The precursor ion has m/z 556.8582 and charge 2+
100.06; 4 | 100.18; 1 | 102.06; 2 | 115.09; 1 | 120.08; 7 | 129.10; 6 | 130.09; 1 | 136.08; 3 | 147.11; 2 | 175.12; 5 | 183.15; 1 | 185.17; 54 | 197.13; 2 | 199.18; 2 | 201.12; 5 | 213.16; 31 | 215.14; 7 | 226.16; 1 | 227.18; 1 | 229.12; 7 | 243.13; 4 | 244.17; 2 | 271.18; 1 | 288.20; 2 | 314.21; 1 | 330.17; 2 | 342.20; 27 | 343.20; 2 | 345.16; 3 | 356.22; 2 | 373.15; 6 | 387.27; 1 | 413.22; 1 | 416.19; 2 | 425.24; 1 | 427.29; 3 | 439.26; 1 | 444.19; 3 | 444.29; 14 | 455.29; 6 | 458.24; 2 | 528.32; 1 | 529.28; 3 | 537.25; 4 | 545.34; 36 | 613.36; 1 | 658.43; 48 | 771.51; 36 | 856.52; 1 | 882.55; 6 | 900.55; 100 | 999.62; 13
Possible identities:
* IVEIITGVIR (prob. 0.99)
Modified residues: none; Share of listed intensity explained: 87%; Backbone bonds with an ion: 9 of 9; Taxon: Methanococcus maripaludis; Neutral mass: 1111.702 Da
Annotated peaks: imm(E) 102.06 | y1 175.12 | a2 185.17 | internal IT-H2O 197.13 | internal II-CO 199.18 | internal VE-CO 201.12 | b2 213.16 | internal IT 215.14 | internal II 227.18 | internal VE 229.12 | internal EI 243.13 | y2-NH3 271.18 | y2 288.20 | a3 314.21 | b3 342.20 | internal EII 356.22 | y3 387.27 | a4 427.29 | y4 444.29 | b4 455.29 | y5-NH3 528.32 | y5 545.34 | y6 658.43 | y7 771.51 | y8-H2O 882.55 | y8 900.55 | y9 999.62

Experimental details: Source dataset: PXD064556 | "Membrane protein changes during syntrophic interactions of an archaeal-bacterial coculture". Organisms in this study: Nitratidesulfovibrio vulgaris str. Hildenborough and Methanococcus maripaludis S2. Conditions of this sample: treatment: monoculture; material: whole cells; medium: CCMA medium, anaerobic, 37 °C; time: stationary phase. The digesting enzyme was trypsin. The instrument was Orbitrap Exploris 480, and the fragmentation method was HCD.